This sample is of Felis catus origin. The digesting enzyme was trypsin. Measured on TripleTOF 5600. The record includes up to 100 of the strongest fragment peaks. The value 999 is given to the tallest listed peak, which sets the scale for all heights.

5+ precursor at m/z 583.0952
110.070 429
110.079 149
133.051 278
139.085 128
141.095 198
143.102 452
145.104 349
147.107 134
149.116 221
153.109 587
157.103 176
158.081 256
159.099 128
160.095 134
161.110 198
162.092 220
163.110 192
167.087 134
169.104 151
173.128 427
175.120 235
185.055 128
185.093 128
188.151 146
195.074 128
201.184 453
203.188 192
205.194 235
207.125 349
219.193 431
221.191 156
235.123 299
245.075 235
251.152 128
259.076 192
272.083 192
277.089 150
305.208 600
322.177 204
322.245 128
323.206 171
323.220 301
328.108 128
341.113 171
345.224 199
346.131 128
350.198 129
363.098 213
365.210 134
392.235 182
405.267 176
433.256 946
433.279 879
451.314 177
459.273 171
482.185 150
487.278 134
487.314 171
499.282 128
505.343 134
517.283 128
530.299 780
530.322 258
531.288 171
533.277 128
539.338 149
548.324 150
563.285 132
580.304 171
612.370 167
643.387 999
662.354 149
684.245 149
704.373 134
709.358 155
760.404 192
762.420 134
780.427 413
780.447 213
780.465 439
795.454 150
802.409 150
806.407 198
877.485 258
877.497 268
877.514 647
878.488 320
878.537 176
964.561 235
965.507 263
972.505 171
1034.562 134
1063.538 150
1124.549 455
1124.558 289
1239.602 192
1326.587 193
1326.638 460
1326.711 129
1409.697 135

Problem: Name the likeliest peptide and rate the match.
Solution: (+304.21)-QM(+15.99)EK(+304.21)DETVSDC(+57.02)SPHIANIGR (99%)

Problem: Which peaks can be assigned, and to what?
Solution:
175.120 y1
345.224 y3
459.273 y4
530.299 y5
643.387 y6
780.447 y7
877.497 y8
322.177 y9(3+)
1124.558 y10
1239.602 y11
1326.638 y12
433.279 b1
580.304 b2
709.358 b3
563.285 b2-17
363.098 internal SDC(+57.02)
110.070 Imm-H

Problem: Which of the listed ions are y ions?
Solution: y1, y3, y4, y5, y6, y7, y8, y9, y10, y11 and y12.

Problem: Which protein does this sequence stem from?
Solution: F-actin-capping protein subunit beta (CAPZB, A0ABI7ZEQ1), residues 225 to 244.

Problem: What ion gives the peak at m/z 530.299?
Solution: That peak, m/z 530.299, is y5: the last 5 residues (ANIGR), charge 1+.

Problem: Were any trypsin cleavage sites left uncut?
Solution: No cut occurred after K4, so the count is 1.